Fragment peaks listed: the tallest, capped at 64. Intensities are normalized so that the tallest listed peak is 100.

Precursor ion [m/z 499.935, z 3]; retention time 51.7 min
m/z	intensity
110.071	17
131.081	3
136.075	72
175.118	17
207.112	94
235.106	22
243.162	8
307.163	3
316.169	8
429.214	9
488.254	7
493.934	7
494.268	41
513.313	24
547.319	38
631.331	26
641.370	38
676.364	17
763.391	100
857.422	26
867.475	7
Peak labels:
110.071: imm H
175.118: y(1)
307.163: y(5)-H2O++
316.169: y(5)++
429.214: y(7)++
493.934: precursor-H2O+++
494.268: y(4)
513.313: b(5)
631.331: y(5)
641.370: b(6)
857.422: y(7)
867.475: b(8)
Best candidate: LRGSVQPEHTFAR
How sure: 0.90
Matched intensity: 38% | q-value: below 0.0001 | Protein match: Isocitrate lyase (aceA, Q88FI0) | Protein's organism: Pseudomonas putida

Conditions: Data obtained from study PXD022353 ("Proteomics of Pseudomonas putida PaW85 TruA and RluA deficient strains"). The biological material was derived from Pseudomonas putida KT2440. Conditions of this sample: strain: PaW85 (KT2440 isogenic); material: whole cells; genotype: truA deletion; medium: M9 glucose + casamino acids; time: mid-log phase. The peptides come from proteins digested with trypsin. Source instrument: LTQ Orbitrap XL.